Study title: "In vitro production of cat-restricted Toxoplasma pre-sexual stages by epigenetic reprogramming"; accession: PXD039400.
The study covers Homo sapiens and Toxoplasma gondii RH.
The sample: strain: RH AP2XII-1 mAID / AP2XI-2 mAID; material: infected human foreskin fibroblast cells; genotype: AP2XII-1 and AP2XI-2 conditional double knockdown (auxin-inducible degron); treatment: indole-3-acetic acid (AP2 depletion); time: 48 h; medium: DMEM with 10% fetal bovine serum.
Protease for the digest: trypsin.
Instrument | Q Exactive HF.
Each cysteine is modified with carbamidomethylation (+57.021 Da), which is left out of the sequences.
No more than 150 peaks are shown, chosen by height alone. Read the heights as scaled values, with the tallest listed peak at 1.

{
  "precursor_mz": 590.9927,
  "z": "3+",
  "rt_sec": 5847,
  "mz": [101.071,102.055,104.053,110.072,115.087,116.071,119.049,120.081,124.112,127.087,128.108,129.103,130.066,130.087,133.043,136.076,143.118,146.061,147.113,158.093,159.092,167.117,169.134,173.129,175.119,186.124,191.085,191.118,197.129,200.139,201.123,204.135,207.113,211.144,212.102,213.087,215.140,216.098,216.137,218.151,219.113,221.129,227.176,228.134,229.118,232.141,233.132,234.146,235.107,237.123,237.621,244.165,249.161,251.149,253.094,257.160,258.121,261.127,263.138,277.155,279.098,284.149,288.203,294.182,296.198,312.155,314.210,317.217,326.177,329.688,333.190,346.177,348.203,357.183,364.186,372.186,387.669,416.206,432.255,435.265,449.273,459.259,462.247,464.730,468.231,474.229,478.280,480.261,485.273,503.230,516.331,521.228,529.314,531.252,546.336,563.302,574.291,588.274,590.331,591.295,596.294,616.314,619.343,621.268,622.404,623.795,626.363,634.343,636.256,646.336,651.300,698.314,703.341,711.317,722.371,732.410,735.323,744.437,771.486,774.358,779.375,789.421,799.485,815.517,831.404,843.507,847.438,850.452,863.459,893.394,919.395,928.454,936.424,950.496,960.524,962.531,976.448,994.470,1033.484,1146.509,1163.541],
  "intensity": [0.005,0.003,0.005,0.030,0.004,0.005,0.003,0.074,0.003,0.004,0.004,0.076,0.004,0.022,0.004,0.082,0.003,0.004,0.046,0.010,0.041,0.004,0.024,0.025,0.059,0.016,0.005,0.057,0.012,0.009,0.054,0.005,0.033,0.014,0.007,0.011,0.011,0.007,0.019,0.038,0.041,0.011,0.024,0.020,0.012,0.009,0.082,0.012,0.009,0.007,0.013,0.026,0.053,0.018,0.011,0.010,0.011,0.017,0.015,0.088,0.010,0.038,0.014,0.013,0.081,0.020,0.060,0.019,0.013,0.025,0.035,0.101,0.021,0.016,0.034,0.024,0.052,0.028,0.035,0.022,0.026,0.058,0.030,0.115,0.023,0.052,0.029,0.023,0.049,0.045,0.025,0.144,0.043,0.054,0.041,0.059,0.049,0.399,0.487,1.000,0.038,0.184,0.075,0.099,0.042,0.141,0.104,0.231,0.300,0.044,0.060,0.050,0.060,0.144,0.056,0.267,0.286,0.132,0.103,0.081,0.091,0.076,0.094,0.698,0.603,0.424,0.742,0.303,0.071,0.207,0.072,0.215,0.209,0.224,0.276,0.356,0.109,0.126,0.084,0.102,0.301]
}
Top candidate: LLYRPTVPPLCQDAK
How sure: confident
Other candidates: none
Molecular formula: C80H131N21O22S
Theoretical neutral mass: 1769.9498 Da
Bond coverage: 8 of 14
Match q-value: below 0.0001
Precursor neutral mass: 1769.956 Da
Ions assigned:
mz,ion
101.071,Imm-Q
129.103,y1-H2O
130.087,y1-NH3
133.043,Imm-C(cam)
136.076,Imm-Y
147.113,y1
200.139,y2-H2O
201.123,y2-NH3
218.151,y2
227.176,b2
416.206,y7(2+)
464.730,y8(2+)
529.314,b4-NH3
546.336,b4
621.268,y5
626.363,b5-NH3
744.437,b6
815.517,a7
831.404,y7
843.507,b7
928.454,y8
Likely also present: KGADIMYTGTVDCWR (3+, m/z 591.61): y1 175.119, b2 186.124, b3 257.160, b4 372.186, b5 485.273, y3 521.228, b6 616.314, y4 636.256, y5 735.323, b7 779.375, y7 893.394